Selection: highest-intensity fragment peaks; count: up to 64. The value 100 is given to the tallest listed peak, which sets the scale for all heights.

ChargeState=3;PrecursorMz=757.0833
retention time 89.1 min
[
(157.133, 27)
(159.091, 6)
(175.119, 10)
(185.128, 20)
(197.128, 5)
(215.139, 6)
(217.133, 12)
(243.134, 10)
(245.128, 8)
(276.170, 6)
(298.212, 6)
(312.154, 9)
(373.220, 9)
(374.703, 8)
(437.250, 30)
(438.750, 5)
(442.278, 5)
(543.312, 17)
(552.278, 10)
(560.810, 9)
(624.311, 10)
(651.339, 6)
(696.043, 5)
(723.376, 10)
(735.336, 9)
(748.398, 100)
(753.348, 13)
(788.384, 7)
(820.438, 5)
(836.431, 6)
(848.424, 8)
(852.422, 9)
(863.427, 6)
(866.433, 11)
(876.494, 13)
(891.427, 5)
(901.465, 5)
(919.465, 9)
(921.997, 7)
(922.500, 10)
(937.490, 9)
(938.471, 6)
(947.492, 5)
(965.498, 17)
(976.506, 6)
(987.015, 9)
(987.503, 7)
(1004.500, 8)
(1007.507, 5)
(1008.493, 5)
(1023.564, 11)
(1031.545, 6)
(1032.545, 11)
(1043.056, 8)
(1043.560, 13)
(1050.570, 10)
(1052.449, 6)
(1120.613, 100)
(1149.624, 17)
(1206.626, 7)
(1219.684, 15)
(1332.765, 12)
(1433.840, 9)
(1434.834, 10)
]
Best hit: AILESQGHTLVPFKPVDVYR (confidence 99%)
Monoisotopic mass: 2268.2267 Da
Cleavages seen: 14 of 19
Source protein: fatty acid amide hydrolase (MEDL_8387, A0A8S3QD09)
Neutral mass: 2268.228 Da
Peak identities: y1 at 175.119; y3 at 437.250; y4 at 552.278; y5 at 651.339; y6 at 748.398; y6^2 at 374.703; y7 at 876.494; y7^2 at 438.750; y8 at 1023.564; y9 at 1120.613; y9^2 at 560.810; y10 at 1219.684; y11 at 1332.765; y16^2 at 921.997; y18^2 at 1043.056; b2 at 185.128; b3 at 298.212; b8 at 836.431; b11 at 1149.624; b9-H2O at 919.465; b10-H2O at 1032.545; a2 at 157.133; internal-VP at 197.128; internal-TL at 215.139; internal-PF-CO at 217.133; internal-LE at 243.134; internal-PF at 245.128; internal-FK at 276.170; internal-PVD at 312.154; internal-PFK at 373.220; y16^2 isotope at 922.500; y18^2 isotope at 1043.560

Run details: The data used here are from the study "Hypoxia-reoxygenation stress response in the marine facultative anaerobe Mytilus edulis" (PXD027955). Organism of origin: Mytilus edulis. Enzyme: trypsin. MS used: Q Exactive.